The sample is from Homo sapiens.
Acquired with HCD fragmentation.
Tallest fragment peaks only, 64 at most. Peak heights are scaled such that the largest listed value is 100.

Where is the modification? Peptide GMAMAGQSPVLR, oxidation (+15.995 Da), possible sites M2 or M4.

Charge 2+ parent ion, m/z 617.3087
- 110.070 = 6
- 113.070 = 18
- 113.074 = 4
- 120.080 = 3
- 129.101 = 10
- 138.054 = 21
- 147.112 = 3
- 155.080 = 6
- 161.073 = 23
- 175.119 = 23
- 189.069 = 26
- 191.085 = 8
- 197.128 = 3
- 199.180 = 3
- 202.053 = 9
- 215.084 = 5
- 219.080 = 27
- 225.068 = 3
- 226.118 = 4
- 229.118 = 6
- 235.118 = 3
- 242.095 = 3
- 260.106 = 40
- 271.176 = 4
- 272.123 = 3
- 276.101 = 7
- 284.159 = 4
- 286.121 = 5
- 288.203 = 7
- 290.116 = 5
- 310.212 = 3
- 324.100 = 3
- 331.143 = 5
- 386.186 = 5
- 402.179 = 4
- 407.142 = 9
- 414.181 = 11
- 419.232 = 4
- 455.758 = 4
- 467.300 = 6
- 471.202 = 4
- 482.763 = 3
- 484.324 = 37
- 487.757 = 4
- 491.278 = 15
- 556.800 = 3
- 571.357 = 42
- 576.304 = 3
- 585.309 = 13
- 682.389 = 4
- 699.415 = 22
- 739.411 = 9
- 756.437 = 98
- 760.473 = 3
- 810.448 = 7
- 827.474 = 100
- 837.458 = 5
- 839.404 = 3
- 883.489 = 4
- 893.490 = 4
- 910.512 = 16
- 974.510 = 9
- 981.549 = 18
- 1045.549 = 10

Agreement with b(2) at 189.069, b(3) at 260.106 and y(10) at 1045.549 is found for M4 but not for M2. The location is M4: GMAM[Oxidation]AGQSPVLR.

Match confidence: very high
Marked peaks: 175.12 y(1); 288.20 y(2); 484.32 y(4); 571.36 y(5); 699.42 y(6); 756.44 y(7); 827.47 y(8); 974.51 y(9); 487.76 y(9) 2+; 1045.55 y(10); 189.07 b(2); 260.11 b(3); 407.14 b(4); 271.18 y(2)-NH3; 467.30 y(4)-NH3; 682.39 y(6)-NH3; 739.41 y(7)-NH3; 810.45 y(8)-NH3; 910.51 y(9)-CH4SO; 455.76 y(9)-CH4SO 2+; 981.55 y(10)-CH4SO; 242.10 b(3)-H2O; 414.18 b(5)-CH4SO; 471.20 b(6)-CH4SO; 161.07 a(2); 585.31 p-CH4SO 2+; 191.09 int. AM[Oxidation]-CO; 197.13 int. PV; 219.08 int. AM[Oxidation]; 276.10 int. M[Oxidation]AG; 284.16 int. SPV; 290.12 int. AM[Oxidation]A; 310.21 int. PVL